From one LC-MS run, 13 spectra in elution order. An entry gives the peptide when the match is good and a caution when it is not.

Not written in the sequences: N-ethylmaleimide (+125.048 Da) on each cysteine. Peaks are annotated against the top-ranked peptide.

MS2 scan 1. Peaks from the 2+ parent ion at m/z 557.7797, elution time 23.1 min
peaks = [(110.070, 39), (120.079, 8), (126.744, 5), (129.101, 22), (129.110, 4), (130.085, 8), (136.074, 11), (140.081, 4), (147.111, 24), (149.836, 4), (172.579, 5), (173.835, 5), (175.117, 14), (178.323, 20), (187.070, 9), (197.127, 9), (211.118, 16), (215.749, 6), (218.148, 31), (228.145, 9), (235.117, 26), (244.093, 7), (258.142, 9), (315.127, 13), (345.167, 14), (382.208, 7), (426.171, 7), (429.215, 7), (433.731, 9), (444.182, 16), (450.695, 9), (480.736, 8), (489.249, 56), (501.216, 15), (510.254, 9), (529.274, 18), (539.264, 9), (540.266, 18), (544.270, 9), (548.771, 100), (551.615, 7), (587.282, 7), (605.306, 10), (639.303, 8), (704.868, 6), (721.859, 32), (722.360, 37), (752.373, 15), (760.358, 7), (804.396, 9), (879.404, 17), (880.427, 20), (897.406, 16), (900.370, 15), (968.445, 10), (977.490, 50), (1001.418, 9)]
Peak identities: {"147.111": "y1+ +K", "218.148": "y2+ +A", "510.254": "y4+ +YE", "639.303": "y5+ +E", "752.373": "y6+ +L", "880.427": "y7+ +Q", "977.490": "y8+ +P", "489.249": "y8++", "235.117": "b2+ +HP", "605.306": "b5+ +QLE", "897.406": "b7+ +YE", "968.445": "b8+ +A", "129.101": "y1-H2O+", "130.085": "y1-NH3+", "480.736": "y8-NH3++", "345.167": "b3-H2O+", "587.282": "b5-H2O+", "879.404": "b7-H2O+", "548.771": "prec-H2O++", "110.070": "immonium H", "136.074": "immonium Y"}
Top hit: HPQLEYEAK - 0.99
Error: -0.6 ppm
Backbone bonds with an ion: 7 of 8
Measured neutral mass: 1113.545 Da

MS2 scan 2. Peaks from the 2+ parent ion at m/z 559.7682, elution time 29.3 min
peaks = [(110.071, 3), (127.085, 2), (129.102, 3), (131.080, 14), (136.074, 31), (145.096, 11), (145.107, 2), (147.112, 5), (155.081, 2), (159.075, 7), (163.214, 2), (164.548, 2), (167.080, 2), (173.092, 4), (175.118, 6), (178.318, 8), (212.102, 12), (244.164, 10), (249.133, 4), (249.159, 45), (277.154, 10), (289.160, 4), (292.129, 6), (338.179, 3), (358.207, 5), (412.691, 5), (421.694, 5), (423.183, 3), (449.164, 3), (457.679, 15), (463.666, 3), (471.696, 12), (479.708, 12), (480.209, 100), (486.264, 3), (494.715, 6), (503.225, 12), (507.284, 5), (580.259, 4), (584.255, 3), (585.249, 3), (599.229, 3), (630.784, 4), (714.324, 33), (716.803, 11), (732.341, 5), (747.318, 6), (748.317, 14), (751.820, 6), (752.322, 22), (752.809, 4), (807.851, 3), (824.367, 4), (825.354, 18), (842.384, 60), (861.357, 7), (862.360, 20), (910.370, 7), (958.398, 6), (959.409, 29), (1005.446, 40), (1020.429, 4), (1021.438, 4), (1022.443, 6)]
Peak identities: {"147.112": "y1+ +K", "244.164": "y2+ +P", "358.207": "y3+ +N", "486.264": "y4+ +Q", "714.324": "y5+ +C", "842.384": "y6+ +Q", "421.694": "y6++", "1005.446": "y7+ +Y", "503.225": "y7++", "277.154": "b2+ +IY", "129.102": "y1-H2O+", "825.354": "y6-NH3+", "494.715": "y7-NH3++", "249.159": "a2+", "136.074": "immonium Y"}
Top hit: IYQCQNPK - 0.99
Error: -0.7 ppm
Backbone bonds with an ion: 7 of 7
Measured neutral mass: 1117.522 Da

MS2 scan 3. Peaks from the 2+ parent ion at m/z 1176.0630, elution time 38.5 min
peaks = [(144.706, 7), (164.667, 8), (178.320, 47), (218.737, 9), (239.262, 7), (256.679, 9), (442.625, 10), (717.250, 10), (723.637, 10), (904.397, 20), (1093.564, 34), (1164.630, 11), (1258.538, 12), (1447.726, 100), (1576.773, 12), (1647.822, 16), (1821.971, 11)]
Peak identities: {"1093.564": "y11+", "1164.630": "y12+ +A", "1447.726": "y15+ +PDA", "1576.773": "y16+ +E", "1647.822": "y17+ +A", "904.397": "b11+", "1258.538": "b15+"}
Top hit: AAGATSSSAAEPDAAPTLSSSATTTK - 0.60; alternatively another sequence or form - 0.40
Measured neutral mass: 2350.111 Da

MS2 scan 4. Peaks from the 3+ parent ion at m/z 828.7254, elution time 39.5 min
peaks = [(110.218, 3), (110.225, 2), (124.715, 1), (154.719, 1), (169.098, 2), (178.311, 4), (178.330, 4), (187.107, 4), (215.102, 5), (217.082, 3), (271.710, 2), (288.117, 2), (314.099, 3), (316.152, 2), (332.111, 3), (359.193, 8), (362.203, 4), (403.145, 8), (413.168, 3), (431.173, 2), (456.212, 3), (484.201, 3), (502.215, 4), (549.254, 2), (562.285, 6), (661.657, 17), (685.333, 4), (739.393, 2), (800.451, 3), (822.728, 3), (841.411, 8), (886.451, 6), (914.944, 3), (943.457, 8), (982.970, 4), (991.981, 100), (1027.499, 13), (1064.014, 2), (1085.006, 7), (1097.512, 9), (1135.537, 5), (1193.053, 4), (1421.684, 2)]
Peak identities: {"362.203": "y4+", "562.285": "y6+ +AE", "1097.512": "y11+", "549.254": "y11++", "841.411": "y16++", "914.944": "y17++ +F", "943.457": "y18++ +G", "991.981": "y19++ +P", "1027.499": "y20++ +A", "1085.006": "y21++ +D", "1135.537": "y22++ +T", "1193.053": "y23++ +D", "215.102": "b2+ +VD", "316.152": "b3+ +T", "431.173": "b4+ +D", "502.215": "b5+ +A", "982.970": "y19-H2O++", "413.168": "b4-H2O+", "484.201": "b5-H2O+", "685.333": "b13-H2O++", "187.107": "a2+", "822.728": "prec-H2O+++", "169.098": "int. AP", "217.082": "int. DT", "288.117": "int. TDA", "314.099": "int. DTD-H2O", "332.111": "int. DTD", "403.145": "int. DTDA"}
Top hit: VDTDAPGFTQQARPPPEDAETGGK - 0.90
Error: -0.8 ppm
Backbone bonds with an ion: 11 of 23
Measured neutral mass: 2483.154 Da

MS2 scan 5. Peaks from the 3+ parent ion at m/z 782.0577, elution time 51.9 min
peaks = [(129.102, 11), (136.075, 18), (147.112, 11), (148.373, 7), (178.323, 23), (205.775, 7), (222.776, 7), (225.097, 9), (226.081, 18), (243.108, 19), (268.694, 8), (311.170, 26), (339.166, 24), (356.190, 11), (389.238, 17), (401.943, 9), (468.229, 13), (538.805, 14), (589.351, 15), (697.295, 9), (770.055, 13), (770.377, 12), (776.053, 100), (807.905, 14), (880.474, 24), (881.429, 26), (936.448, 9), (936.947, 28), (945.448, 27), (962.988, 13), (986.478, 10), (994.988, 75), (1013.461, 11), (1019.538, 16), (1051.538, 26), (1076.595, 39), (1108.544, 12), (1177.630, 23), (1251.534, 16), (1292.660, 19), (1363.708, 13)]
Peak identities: {"147.112": "y1+ +K", "389.238": "y3+ +IE", "589.351": "y5+ +TV", "880.474": "y7+ +YQ", "1076.595": "y9+ +PV", "538.805": "y9++", "1177.630": "y10+ +T", "1292.660": "y11+ +D", "1363.708": "y12+ +A", "807.905": "y14++ +NH", "881.429": "y15++ +M(+15.99)", "945.448": "y16++ +Q", "994.988": "y17++ +V", "1051.538": "y18++ +I", "1108.544": "y19++ +N", "243.108": "b2+ +QN", "356.190": "b3+ +I", "129.102": "y1-H2O+", "936.448": "y16-H2O++", "936.947": "y16-NH3++", "962.988": "y17-CH4SO++", "986.478": "y17-NH3++", "225.097": "b2-H2O+", "226.081": "b2-NH3+", "339.166": "b3-NH3+", "1251.534": "b11-NH3+", "776.053": "prec-H2O+++", "136.075": "immonium Y"}
Top hit: QNIVQM(+15.99)NHADTPVYQTVIEK - 0.99
Error: -0.7 ppm
Backbone bonds with an ion: 14 of 19
Measured neutral mass: 2343.151 Da

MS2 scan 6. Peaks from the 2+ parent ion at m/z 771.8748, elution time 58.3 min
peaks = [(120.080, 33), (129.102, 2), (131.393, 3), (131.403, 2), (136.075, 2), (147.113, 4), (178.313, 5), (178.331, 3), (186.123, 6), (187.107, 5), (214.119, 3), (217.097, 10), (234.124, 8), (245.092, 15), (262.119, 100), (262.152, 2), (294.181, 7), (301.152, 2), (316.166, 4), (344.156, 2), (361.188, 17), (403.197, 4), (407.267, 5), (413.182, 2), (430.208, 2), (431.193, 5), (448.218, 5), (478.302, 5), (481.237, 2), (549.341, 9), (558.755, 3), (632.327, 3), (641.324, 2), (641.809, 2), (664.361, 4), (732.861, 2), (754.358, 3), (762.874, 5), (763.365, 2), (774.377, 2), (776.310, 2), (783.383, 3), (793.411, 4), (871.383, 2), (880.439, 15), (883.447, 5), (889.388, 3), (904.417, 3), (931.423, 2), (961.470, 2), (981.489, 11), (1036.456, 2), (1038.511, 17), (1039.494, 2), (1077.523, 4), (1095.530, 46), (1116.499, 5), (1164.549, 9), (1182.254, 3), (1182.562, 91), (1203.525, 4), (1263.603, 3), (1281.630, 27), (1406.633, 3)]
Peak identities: {"147.113": "y1+ +K", "294.181": "y2+ +F", "407.267": "y3+ +L", "478.302": "y4+ +A", "549.341": "y5+ +A", "664.361": "y6+ +D", "793.411": "y7+ +E", "880.439": "y8+ +S", "981.489": "y9+ +T", "1038.511": "y10+ +G", "1095.530": "y11+ +G", "1182.562": "y12+ +S", "1281.630": "y13+ +V", "641.324": "y13++", "262.119": "b2+ +FN", "361.188": "b3+ +V", "448.218": "b4+ +S", "129.102": "y1-H2O+", "1077.523": "y11-H2O+", "1164.549": "y12-H2O+", "245.092": "b2-NH3+", "344.156": "b3-NH3+", "430.208": "b4-H2O+", "431.193": "b4-NH3+", "234.124": "a2+", "762.874": "prec-H2O++", "763.365": "prec-NH3++", "186.123": "int. NV-CO", "187.107": "int. VS", "214.119": "int. NV", "301.152": "int. NVS", "120.080": "immonium F"}
Top hit: FNVSGGTSEDAALFK - 0.99
Error: -0.7 ppm
Backbone bonds with an ion: 13 of 14
Measured neutral mass: 1541.735 Da

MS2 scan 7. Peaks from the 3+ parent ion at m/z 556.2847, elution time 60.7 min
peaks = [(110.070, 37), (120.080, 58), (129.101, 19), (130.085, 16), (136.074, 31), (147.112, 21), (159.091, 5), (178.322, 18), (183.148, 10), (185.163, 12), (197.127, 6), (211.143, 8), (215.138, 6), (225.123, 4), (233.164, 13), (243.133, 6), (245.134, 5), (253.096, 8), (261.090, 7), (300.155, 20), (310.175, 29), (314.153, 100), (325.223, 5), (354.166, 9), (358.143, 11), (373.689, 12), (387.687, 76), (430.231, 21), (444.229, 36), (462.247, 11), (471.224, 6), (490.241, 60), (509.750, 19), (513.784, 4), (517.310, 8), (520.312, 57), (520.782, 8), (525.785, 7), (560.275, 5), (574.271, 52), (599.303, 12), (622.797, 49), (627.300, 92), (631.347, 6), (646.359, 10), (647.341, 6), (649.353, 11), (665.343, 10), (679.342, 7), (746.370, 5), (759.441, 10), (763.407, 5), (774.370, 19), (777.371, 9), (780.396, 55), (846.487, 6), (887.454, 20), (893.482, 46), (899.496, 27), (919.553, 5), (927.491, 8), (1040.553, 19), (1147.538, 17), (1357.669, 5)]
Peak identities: {"147.112": "y1+ +K", "310.175": "y2+ +Y", "520.312": "y4+ +PL", "649.353": "y5+ +E", "780.396": "y6+ +M", "893.482": "y7+ +I", "1040.553": "y8+ +F", "520.782": "y8++", "490.241": "b4+", "627.300": "b5+ +H", "314.153": "b5++", "774.370": "b6+ +F", "387.687": "b6++", "887.454": "b7+ +I", "444.229": "b7++", "509.750": "b8++ +M", "1147.538": "b9+ +E", "574.271": "b9++", "622.797": "b10++ +P", "1357.669": "b11+ +L", "679.342": "b11++", "129.101": "y1-H2O+", "130.085": "y1-NH3+", "631.347": "y5-H2O+", "462.247": "a4+", "599.303": "a5+", "746.370": "a6+", "183.148": "int. PL-CO", "211.143": "int. PL", "245.134": "int. IM", "261.090": "int. ME", "358.143": "int. MEP", "471.224": "int. IMEP", "110.070": "immonium H", "120.080": "immonium F", "136.074": "immonium Y"}
Top hit: RGFEHFIMEPLYK - 0.99
Error: -0.9 ppm
Backbone bonds with an ion: 9 of 12
Measured neutral mass: 1665.832 Da

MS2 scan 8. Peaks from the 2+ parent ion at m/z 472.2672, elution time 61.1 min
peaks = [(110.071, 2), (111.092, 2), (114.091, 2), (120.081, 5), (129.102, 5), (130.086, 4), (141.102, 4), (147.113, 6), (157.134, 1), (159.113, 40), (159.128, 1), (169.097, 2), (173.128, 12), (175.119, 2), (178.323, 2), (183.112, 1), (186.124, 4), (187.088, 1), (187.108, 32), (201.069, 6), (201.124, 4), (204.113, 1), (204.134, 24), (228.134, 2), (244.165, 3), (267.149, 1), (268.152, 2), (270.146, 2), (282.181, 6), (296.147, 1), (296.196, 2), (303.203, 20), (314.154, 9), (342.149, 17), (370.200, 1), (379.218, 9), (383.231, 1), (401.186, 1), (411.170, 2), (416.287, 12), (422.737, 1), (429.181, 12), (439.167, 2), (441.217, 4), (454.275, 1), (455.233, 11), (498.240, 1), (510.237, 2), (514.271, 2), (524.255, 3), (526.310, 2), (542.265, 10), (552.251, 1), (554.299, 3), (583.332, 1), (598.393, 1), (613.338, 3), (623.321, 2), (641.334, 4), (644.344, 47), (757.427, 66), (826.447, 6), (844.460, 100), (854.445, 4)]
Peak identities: {"147.113": "y1+ +K", "204.134": "y2+ +G", "303.203": "y3+ +V", "416.287": "y4+ +L", "644.344": "y5+ +C", "757.427": "y6+ +I", "379.218": "y6++", "844.460": "y7+ +S", "422.737": "y7++", "187.108": "b2+ +VS", "641.334": "b5+ +ICL", "129.102": "y1-H2O+", "130.086": "y1-NH3+", "186.124": "y2-H2O+", "826.447": "y7-H2O+", "169.097": "b2-H2O+", "282.181": "b3-H2O+", "510.237": "b4-H2O+", "623.321": "b5-H2O+", "159.113": "a2+", "613.338": "a5+", "173.128": "int. SI-CO", "183.112": "int. SI-H2O", "201.124": "int. SI", "314.154": "int. IC-CO", "342.149": "int. IC", "411.170": "int. SIC-H2O", "429.181": "int. SIC", "441.217": "int. CLV", "455.233": "int. ICL", "498.240": "int. CLVG", "542.265": "int. SICL", "554.299": "int. ICLV"}
Top hit: VSICLVGK - 0.99
Error: -1.1 ppm
Backbone bonds with an ion: 7 of 7
Measured neutral mass: 942.520 Da

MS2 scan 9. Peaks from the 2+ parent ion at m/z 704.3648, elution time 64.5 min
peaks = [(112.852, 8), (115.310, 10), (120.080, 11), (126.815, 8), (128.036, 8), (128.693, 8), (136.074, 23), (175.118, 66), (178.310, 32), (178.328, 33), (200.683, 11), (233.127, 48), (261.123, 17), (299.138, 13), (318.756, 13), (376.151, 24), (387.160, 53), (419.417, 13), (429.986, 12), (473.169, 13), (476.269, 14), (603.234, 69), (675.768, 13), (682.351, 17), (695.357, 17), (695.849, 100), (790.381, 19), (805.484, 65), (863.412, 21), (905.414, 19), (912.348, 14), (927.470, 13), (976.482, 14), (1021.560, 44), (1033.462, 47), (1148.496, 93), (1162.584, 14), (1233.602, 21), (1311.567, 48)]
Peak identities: {"175.118": "y1+ +R", "805.484": "y7+", "1021.560": "y9+ +TD", "387.160": "b3+ +RDD", "603.234": "b5+ +TD", "1233.602": "b11+", "695.357": "prec-H2O++", "695.849": "prec-NH3++", "120.080": "immonium F"}
Top hit: RDDTDFLLSVAR - 0.90
Error: -0.2 ppm
Backbone bonds with an ion: 3 of 11
Measured neutral mass: 1406.715 Da

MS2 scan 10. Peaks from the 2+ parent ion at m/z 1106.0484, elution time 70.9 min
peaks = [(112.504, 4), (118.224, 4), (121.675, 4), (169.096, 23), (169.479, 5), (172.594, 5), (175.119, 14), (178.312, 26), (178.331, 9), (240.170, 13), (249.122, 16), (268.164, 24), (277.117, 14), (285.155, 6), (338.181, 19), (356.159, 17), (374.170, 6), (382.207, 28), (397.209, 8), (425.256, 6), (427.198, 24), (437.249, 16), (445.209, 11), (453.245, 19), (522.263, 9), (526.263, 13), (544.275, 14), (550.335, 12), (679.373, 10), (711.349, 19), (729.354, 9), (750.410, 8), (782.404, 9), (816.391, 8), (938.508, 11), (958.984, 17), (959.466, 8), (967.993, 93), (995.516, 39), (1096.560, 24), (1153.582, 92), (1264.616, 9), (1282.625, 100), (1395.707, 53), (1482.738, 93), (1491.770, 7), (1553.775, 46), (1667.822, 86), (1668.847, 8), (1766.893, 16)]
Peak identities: {"175.119": "y1+ +R", "338.181": "y2+ +Y", "437.249": "y3+ +V", "550.335": "y4+ +I", "679.373": "y5+ +E", "750.410": "y6+ +A", "995.516": "y9+ +GTS", "1096.560": "y10+ +T", "1153.582": "y11+ +G", "1282.625": "y12+ +E", "1395.707": "y13+ +I", "1482.738": "y14+ +S", "1553.775": "y15+ +A", "1667.822": "y16+ +N", "1766.893": "y17+ +V", "967.993": "y19++ +PA", "277.117": "b2+ +EF", "374.170": "b3+ +P", "445.209": "b4+ +A", "544.275": "b5+ +V", "729.354": "b7+ +NA", "816.391": "b8+ +S", "1264.616": "y12-H2O+", "958.984": "y19-H2O++", "356.159": "b3-H2O+", "427.198": "b4-H2O+", "526.263": "b5-H2O+", "711.349": "b7-H2O+", "249.122": "a2+", "169.096": "int. PA", "268.164": "int. PAV", "285.155": "int. AVN", "382.207": "int. PAVN", "453.245": "int. PAVNA"}
Top hit: EFPAVNASIEGTGTSAEIVYR - 0.99
Error: -1.5 ppm
Backbone bonds with an ion: 17 of 20
Measured neutral mass: 2210.082 Da

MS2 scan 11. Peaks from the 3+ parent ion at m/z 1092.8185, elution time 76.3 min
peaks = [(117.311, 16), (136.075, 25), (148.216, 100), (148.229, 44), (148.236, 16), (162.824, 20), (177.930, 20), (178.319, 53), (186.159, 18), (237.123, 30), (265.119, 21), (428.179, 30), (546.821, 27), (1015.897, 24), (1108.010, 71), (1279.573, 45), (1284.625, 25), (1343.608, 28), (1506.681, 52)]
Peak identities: {"1284.625": "y11+", "1108.010": "y19++", "1279.573": "y22++ +DEV", "1343.608": "y23++ +Q", "1506.681": "y25++ +YY", "265.119": "b2+ +TY", "428.179": "b3+ +Y", "237.123": "a2+", "136.075": "immonium Y"}
Top hit: TYYYQDEVGYEGDFVYSHAEGTQIQWK - 0.60; alternatively another sequence or form - 0.40
Measured neutral mass: 3275.434 Da

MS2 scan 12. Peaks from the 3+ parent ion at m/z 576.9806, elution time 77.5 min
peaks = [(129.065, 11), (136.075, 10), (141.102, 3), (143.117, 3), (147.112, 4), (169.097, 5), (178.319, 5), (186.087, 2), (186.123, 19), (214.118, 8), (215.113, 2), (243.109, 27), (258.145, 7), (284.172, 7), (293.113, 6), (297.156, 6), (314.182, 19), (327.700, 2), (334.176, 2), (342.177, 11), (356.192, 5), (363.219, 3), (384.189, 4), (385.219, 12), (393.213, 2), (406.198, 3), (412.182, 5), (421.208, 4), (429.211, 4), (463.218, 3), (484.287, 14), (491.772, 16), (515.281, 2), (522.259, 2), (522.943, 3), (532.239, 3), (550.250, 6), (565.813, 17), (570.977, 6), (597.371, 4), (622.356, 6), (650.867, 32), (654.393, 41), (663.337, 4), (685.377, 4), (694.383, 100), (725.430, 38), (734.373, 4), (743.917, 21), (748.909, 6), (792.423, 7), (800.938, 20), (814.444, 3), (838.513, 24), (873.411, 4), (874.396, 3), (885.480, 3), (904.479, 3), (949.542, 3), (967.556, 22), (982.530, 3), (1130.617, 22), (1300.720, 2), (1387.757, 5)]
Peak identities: {"147.112": "y1+ +K", "284.172": "y2+ +H", "385.219": "y3+ +T", "484.287": "y4+ +V", "597.371": "y5+ +I", "654.393": "y6+ +G", "327.700": "y6++", "725.430": "y7+ +A", "363.219": "y7++", "838.513": "y8+ +L", "967.556": "y9+ +E", "1130.617": "y10+ +Y", "565.813": "y10++", "622.356": "y11++ +L", "1300.720": "y12+ +G", "650.867": "y12++", "1387.757": "y13+ +S", "694.383": "y13++", "743.917": "y14++ +V", "800.938": "y15++ +N", "129.065": "b2+ +GA", "243.109": "b3+ +N", "342.177": "b4+ +V", "429.211": "b5+ +S", "949.542": "y9-H2O+", "685.377": "y13-H2O++", "792.423": "y15-NH3++", "412.182": "b5-NH3+", "873.411": "b9-H2O+", "874.396": "b9-NH3+", "215.113": "a3+", "314.182": "a4+", "570.977": "prec-H2O+++", "186.087": "int. AN", "186.123": "int. NV-CO", "214.118": "int. NV", "258.145": "int. SGL", "293.113": "int. YE", "334.176": "int. GLY", "406.198": "int. LYE", "421.208": "int. SGLY", "463.218": "int. GLYE", "136.075": "immonium Y"}
Top hit: GANVSGLYELAGIVTHK - 0.99
Error: -0.4 ppm
Backbone bonds with an ion: 15 of 16
Measured neutral mass: 1727.920 Da

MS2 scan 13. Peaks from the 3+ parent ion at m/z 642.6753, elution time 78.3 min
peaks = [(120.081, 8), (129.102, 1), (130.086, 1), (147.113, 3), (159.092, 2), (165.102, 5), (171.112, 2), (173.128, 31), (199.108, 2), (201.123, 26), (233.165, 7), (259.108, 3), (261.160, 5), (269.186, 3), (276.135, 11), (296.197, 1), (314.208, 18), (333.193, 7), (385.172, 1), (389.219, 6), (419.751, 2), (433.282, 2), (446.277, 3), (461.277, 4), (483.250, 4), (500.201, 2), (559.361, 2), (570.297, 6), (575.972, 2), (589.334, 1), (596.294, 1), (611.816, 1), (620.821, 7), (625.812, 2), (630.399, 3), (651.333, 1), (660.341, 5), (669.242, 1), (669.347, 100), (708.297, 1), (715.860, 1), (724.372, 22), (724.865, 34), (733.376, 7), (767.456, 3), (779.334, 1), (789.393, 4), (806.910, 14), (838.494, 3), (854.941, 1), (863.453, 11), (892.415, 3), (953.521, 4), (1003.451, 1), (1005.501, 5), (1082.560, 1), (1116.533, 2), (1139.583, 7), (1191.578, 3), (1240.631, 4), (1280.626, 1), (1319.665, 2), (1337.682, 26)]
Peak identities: {"147.113": "y1+ +K", "333.193": "y2+ +W", "446.277": "y3+ +L", "559.361": "y4+ +L", "630.399": "y5+ +A", "767.456": "y6+ +H", "838.494": "y7+ +A", "419.751": "y7++", "953.521": "y8+ +D", "1082.560": "y9+ +E", "1139.583": "y10+ +G", "570.297": "y10++", "1240.631": "y11+ +T", "620.821": "y11++", "1337.682": "y12+ +P", "669.347": "y12++", "733.376": "y13++ +Q", "806.910": "y14++ +F", "863.453": "y15++ +L", "575.972": "y15+++", "201.123": "b2+ +SL", "314.208": "b3+ +L", "461.277": "b4+ +F", "589.334": "b5+ +Q", "129.102": "y1-H2O+", "130.086": "y1-NH3+", "611.816": "y11-H2O++", "1319.665": "y12-H2O+", "660.341": "y12-H2O++", "724.372": "y13-H2O++", "724.865": "y13-NH3++", "854.941": "y15-NH3++", "296.197": "b3-H2O+", "173.128": "a2+", "433.282": "a4+", "171.112": "int. PT-CO", "199.108": "int. PT", "233.165": "int. LF-CO", "261.160": "int. LF", "276.135": "int. FQ", "385.172": "int. PTGE", "389.219": "int. LFQ", "500.201": "int. PTGED", "120.081": "immonium F", "159.092": "immonium W"}
Top hit: SLLFQPTGEDAHALLWK - 0.99
Error: -0.3 ppm
Backbone bonds with an ion: 15 of 16
Measured neutral mass: 1925.004 Da

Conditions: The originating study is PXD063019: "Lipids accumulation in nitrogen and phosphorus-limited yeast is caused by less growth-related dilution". Organisms in this study: Yarrowia lipolytica and Rhodotorula toruloides. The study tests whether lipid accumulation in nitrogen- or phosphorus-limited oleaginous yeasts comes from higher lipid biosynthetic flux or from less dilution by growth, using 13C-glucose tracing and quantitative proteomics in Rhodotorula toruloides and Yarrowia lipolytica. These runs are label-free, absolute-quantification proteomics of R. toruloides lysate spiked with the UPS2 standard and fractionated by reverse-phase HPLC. Cryomilled cells lysed in SDS, reduced, NEM-alkylated, methanol-chloroform precipitated, UPS2 spiked, LysC/trypsin digested, medium-pH reverse-phase fractionated into 24 fractions; label-free DDA on nLC-1200 with Orbitrap Fusion Lumos, 90-min gradient. Recorded for this sample: strain: IFO0880; material: cells; method: label-free data-dependent acquisition, Orbitrap Fusion Lumos. The proteins underwent trypsin digestion. Fragmentation technique: HCD.